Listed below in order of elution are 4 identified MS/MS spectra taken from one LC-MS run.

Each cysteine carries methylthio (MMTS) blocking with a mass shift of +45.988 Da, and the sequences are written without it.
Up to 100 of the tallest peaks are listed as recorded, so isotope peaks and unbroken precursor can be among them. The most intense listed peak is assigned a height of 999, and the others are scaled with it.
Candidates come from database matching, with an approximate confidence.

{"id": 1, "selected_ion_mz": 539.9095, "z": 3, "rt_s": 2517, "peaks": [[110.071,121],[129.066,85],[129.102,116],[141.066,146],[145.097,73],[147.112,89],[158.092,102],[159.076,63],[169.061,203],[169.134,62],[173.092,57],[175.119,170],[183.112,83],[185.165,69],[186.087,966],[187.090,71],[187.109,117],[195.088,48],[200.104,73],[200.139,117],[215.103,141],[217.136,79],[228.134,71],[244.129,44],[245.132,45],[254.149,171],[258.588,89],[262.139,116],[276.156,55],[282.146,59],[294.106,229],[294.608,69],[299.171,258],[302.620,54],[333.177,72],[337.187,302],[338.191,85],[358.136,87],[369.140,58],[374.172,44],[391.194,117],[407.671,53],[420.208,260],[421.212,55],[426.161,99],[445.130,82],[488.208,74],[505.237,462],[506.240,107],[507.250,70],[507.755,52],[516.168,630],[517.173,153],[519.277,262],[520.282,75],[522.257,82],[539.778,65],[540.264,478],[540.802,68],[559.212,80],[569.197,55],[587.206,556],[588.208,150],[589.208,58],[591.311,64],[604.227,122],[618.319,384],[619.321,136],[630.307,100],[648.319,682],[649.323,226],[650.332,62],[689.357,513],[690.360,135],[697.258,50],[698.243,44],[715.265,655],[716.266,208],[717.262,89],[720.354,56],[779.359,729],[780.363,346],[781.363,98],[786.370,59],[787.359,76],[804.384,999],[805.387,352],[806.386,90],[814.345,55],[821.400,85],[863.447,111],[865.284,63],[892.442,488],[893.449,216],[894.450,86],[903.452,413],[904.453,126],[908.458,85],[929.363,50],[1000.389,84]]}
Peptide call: HGTCAAQVDALNSER
Reliability: high
Other possibilities: none
Formula: C63H104N22O24S2 | Theoretical neutral mass: 1616.7035 Da | Share of listed intensity explained: 52% | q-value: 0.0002
Fragment annotation: y1 (175.119), y3 (391.194), y4 (505.237), y5 (618.319), y6 (689.357), y7 (804.384), y8 (903.452), b2 (195.088), b4 (445.130), b5 (516.168), b5(2+) (258.588), b6 (587.206), b6(2+) (294.106), b7 (715.265), b7(2+) (358.136), b8(2+) (407.671), b9 (929.363), b10 (1000.389), y1-NH3 (158.092), y3-NH3 (374.172), y4-NH3 (488.208), y7-H2O (786.370), y7-NH3 (787.359), b6-H2O (569.197), b7-H2O (697.258), b7-NH3 (698.243), a6 (559.212), internal-GT-H2O (141.066), internal-GT (159.076), internal-VD-CO (187.109), internal-AQ (200.104), internal-QV-CO (200.139), internal-VD (215.103), internal-QV (228.134), internal-AQV (299.171), imm H (110.071), b6(2+)+i (294.608), y4+i (506.240), b5+i (517.173), b6+i (588.208), b6+2i (589.208), y5+i (619.321), y6+i (690.360), b7+i (716.266), y7+i (805.387), y7+2i (806.386), y8+i (904.453)

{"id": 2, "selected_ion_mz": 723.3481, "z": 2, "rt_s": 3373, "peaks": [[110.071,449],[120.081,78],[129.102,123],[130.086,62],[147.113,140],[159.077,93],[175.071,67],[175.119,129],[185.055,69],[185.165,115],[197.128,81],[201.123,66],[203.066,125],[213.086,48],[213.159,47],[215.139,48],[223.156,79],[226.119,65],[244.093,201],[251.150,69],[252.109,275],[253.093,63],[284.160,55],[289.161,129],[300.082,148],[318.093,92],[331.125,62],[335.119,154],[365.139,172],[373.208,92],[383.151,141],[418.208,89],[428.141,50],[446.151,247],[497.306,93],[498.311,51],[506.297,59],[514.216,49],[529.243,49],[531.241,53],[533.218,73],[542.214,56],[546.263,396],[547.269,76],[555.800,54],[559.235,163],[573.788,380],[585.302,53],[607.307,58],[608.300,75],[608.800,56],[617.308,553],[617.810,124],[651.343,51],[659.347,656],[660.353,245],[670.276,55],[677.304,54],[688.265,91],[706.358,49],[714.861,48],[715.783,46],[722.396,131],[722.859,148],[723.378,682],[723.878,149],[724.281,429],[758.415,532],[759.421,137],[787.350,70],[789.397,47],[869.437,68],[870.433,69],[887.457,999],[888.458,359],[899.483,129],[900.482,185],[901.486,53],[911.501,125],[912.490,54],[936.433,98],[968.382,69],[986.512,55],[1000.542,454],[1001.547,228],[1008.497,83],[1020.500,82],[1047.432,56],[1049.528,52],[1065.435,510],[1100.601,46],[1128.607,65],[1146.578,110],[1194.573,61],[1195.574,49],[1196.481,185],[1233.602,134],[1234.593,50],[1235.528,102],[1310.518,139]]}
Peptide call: DSDQLEVIQENR
Reliability: high
Other possibilities: none
Formula: C58H96N18O25 | Theoretical neutral mass: 1444.6794 Da | Share of listed intensity explained: 42% | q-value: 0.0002
Fragment annotation: y1 (175.119), y2 (289.161), y3 (418.208), y4 (546.263), y5 (659.347), y6 (758.415), y7 (887.457), y8 (1000.542), y9 (1128.607), b2 (203.066), b3 (318.093), b4 (446.151), b5 (559.235), b7 (787.350), y7-NH3 (870.433), y9-H2O(2+) (555.800), b2-H2O (185.055), b3-H2O (300.082), b4-H2O (428.141), b5-NH3 (542.214), a2 (175.071), a5 (531.241), internal-VI-CO (185.165), internal-VI (213.159), internal-DQ (244.093), internal-SDQ (331.125), y4+i (547.269), y5+i (660.353), y6+i (759.421), y7+i (888.458), y8+i (1001.547)
Looks chimeric with: HNMPPCDFSPEK, charge 2, m/z 724.30; its peaks: y1 (147.113), b2 (252.109), y3 (373.208), b3 (383.151), y5 (607.307), y8 (968.382), y9 (1065.435), y10 (1196.481), y11 (1310.518)

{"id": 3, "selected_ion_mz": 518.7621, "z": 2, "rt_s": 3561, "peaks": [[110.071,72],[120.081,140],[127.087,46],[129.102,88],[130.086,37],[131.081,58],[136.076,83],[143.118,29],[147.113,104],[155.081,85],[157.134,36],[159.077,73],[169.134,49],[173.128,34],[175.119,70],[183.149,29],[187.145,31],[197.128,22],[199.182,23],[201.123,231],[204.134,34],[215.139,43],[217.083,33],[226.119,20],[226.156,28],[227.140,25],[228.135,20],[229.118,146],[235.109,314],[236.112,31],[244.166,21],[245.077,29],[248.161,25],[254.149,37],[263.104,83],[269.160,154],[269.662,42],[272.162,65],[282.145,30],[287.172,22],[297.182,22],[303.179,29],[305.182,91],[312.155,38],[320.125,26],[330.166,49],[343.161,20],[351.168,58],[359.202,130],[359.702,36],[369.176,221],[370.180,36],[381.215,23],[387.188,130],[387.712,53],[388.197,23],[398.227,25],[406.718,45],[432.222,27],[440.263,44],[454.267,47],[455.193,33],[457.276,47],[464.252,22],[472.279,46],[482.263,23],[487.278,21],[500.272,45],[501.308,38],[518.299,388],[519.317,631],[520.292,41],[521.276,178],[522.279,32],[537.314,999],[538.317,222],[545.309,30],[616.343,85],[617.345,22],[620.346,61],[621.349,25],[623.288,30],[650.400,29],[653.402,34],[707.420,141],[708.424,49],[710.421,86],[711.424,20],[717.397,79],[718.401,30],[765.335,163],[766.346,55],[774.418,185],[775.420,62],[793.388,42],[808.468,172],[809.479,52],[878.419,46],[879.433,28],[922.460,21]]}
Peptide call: DFGPVGIM(ox)GK
Reliability: high
Other possibilities: none
Formula: C46H73N11O14S | Theoretical neutral mass: 1035.5059 Da | Share of listed intensity explained: 26% | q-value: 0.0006
Fragment annotation: y1 (147.113), y2 (204.134), y3 (351.168), y4 (464.252), y5 (521.276), y6 (620.346), y7 (717.397), y7(2+) (359.202), y8 (774.418), y8(2+) (387.712), b2 (263.104), b3 (320.125), y1-H2O (129.102), y1-NH3 (130.086), y3-CH4SO (287.172), y5-CH4SO (457.276), y7-CH4SO (653.402), y8-CH4SO (710.421), a2 (235.109), internal-GPV (254.149), imm F (120.081), a2+i (236.112), y7(2+)+i (359.702), y5+i (522.279), y6+i (621.349), y8-CH4SO+i (711.424), y7+i (718.401), y8+i (775.420)

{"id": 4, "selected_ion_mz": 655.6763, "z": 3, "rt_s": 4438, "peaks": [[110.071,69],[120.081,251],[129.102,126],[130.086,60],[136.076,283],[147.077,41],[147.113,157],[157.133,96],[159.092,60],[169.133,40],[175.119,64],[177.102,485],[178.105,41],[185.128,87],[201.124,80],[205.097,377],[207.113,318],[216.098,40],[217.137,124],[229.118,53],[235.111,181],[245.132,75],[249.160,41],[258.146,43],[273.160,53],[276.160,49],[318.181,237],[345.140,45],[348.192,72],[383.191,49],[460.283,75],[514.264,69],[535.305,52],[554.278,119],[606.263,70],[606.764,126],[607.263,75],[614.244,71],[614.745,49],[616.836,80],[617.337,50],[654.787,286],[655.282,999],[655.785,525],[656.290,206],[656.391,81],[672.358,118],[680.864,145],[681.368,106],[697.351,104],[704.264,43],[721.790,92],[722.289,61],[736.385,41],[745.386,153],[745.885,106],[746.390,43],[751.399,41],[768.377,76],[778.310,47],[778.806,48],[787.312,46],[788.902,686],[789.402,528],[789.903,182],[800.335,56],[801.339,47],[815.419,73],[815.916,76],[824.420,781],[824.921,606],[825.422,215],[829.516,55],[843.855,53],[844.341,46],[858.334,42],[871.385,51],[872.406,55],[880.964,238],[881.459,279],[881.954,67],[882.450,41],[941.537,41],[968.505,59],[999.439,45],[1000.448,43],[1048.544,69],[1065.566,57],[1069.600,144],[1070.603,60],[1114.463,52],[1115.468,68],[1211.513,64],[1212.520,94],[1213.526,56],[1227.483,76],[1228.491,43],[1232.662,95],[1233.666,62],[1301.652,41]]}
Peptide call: GFLASEQYGALRPDLAEK
Reliability: high
Other possibilities: none
Formula: C88H137N23O28 | Theoretical neutral mass: 1964.0003 Da | Share of listed intensity explained: 57% | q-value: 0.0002
Fragment annotation: y1 (147.113), y6 (672.358), y8 (941.537), y10 (1069.600), y10(2+) (535.305), y11 (1232.662), y11(2+) (616.836), y12(2+) (680.864), y13(2+) (745.386), y14(2+) (788.902), y15(2+) (824.420), y16(2+) (880.964), b2 (205.097), b3 (318.181), y1-H2O (129.102), y1-NH3 (130.086), y2-H2O (258.146), y13-H2O(2+) (736.385), y15-H2O(2+) (815.419), a2 (177.102), internal-LA-CO (157.133), internal-LA (185.128), internal-DL-CO (201.124), internal-DL (229.118), internal-SEQ (345.140), imm F (120.081), imm Y (136.076), a2+i (178.105), y11(2+)+i (617.337), y12(2+)+i (681.368), y13(2+)+i (745.885), y13(2+)+2i (746.390), y14(2+)+i (789.402), y14(2+)+2i (789.903), y15-H2O(2+)+i (815.916), y15(2+)+i (824.921), y15(2+)+2i (825.422), y16(2+)+i (881.459), y16(2+)+2i (881.954), y16(2+)+3i (882.450), y10+i (1070.603), y11+i (1233.666)

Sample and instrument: Organism of origin: Rattus norvegicus. The study asks how a spontaneous nonsense mutation in the Tuft1 gene, found in the BXH6 recombinant inbred rat strain, affects glucose and lipid metabolism. Liver proteomes of four wild-type and four Tuft1 mutant BXH6 rats were compared by label-free DDA proteomics. Protease used: trypsin. Fragmentation was carried out by HCD, with Orbitrap Exploris 480 as the instrument.